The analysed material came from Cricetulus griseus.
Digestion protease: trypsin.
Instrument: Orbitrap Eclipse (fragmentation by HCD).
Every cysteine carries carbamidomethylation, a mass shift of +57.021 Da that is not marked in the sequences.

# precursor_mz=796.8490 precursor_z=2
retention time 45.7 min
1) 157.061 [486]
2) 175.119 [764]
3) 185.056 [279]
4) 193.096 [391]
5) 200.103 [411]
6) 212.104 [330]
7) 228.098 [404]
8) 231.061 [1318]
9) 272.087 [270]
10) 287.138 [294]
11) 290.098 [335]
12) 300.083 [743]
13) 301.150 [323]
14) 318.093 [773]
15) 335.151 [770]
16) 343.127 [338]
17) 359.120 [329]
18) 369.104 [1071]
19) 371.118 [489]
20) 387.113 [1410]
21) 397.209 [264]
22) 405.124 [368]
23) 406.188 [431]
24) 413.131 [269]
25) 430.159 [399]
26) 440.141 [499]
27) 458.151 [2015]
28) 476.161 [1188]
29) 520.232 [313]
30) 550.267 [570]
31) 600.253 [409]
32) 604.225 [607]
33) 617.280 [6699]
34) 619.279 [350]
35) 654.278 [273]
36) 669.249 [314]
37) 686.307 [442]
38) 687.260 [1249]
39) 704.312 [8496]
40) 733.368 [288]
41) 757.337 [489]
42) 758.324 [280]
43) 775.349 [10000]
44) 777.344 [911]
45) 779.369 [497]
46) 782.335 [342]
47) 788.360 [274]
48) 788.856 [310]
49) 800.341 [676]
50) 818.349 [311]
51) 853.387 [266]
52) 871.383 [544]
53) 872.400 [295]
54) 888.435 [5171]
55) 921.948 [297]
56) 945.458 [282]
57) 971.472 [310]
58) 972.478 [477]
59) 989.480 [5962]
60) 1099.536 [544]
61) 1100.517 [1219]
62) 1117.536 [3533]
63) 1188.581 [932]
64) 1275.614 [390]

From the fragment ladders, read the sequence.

For precursor m/z 796.8490 and charge 2+: neutral mass 1591.683 Da.

y-ion ladder, read starting at the C-terminus, from H2O plus a proton (19.018):
y1 175.119: +156.101 = R
y2 335.151: +160.032 = C(+57.02)
y3 406.188: +71.037 = A
y4 520.232: +114.044 = N
y5 617.280: +97.048 = P
y6 704.312: +87.032 = S
y7 775.349: +71.037 = A
y8 888.435: +113.086 = L/I
y9 989.480: +101.045 = T
y10 1117.536: +128.056 = Q
y11 1188.581: +71.045 = A
y12 1275.614: +87.033 = S
Gap between the last y ion and the whole peptide (MH+): 317.08 = residues left unassigned

Starting from a proton (1.007), the b series reads from the N-terminus:
b2 231.061: +230.054 = a gap consistent with D + D
b3 318.093: +87.032 = S
b4 405.124: +87.031 = S
b5 476.161: +71.037 = A
b6 604.225: +128.064 = Q
b8 818.349: +214.124 = tentatively L/I + T, order unknown

That gives {230.054}SSAQTLASPNACR; these steps do not settle the rest. Read L as L or I.

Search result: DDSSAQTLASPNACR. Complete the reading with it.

230.054: DD, 230.054 by calculation
The peptide's calculated mass is 1591.690 Da.

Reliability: almost certain
Matched peaks: 175.12 -> y1, 200.10 -> int. AQ, 212.10 -> int. PN, 231.06 -> b2, 290.10 -> a3, 300.08 -> b3-H2O, 301.15 -> int. AQT, 318.09 -> b3, 335.15 -> y2, 387.11 -> b4-H2O, 405.12 -> b4, 406.19 -> y3, 458.15 -> b5-H2O, 476.16 -> b5, 520.23 -> y4, 550.27 -> y10-H2O++, 600.25 -> y5-NH3, 604.23 -> b6, 617.28 -> y5, 686.31 -> y6-H2O, 687.26 -> b7-H2O, 704.31 -> y6, 757.34 -> y7-H2O, 758.32 -> y7-NH3, 775.35 -> y7, 800.34 -> b8-H2O, 818.35 -> b8, 871.38 -> b9-H2O, 888.44 -> y8, 971.47 -> y9-H2O, 989.48 -> y9, 1099.54 -> y10-H2O, 1100.52 -> y10-NH3, 1117.54 -> y10, 1188.58 -> y11, 1275.61 -> y12